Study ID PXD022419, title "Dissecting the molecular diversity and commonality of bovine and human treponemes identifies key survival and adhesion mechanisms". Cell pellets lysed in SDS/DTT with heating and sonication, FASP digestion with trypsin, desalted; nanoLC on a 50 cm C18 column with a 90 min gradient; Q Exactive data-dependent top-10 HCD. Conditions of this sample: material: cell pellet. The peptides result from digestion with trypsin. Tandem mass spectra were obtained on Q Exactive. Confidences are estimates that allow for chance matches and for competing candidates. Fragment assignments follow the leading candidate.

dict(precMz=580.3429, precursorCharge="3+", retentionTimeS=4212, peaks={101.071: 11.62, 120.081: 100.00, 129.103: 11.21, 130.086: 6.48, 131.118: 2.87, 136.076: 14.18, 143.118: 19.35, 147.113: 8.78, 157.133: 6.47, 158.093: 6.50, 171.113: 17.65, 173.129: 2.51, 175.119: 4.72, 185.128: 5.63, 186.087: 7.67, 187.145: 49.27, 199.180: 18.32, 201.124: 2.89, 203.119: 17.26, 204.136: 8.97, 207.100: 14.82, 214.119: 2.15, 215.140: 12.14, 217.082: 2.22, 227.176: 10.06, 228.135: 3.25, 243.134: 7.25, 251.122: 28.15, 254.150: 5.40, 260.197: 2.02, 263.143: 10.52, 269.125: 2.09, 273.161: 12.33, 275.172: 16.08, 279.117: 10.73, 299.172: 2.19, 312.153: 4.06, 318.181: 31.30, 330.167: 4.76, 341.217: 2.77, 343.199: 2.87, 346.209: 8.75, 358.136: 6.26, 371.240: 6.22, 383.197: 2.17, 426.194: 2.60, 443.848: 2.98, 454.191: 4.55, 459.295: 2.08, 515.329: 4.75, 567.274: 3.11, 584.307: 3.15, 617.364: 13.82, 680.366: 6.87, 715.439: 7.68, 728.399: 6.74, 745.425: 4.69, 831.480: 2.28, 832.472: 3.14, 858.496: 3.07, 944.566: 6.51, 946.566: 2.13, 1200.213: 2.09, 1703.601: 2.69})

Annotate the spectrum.
101.07 = imm(Q) | 129.10 = y1-H2O | 130.09 = y1-NH3 | 147.11 = y1 | 199.18 = a2 | 204.14 = y2 | 227.18 = b2 | 275.17 = y3 | 299.17 = int. LNA | 341.22 = b3 | 343.20 = int. GTLA | 346.21 = y4 | 358.14 = int. NAGD | 459.30 = y5 | 567.27 = b6-NH3 | 584.31 = b6 | 617.36 = y7 | 680.37 = b7-NH3 | 728.40 = y8-NH3 | 745.43 = y8 | 858.50 = y9

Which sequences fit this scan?
* LLNAGDILALQGTLAAGK (almost certain, 99%)

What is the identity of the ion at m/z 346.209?
m/z 346.209 = y4; the last 4 residues (AAGK), charge 1+.

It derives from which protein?
tRNA threonylcarbamoyladenosine biosynthesis protein TsaE (HMPREF9195_00155, A0AA87NSY0, Treponema medium), residues 21 to 38.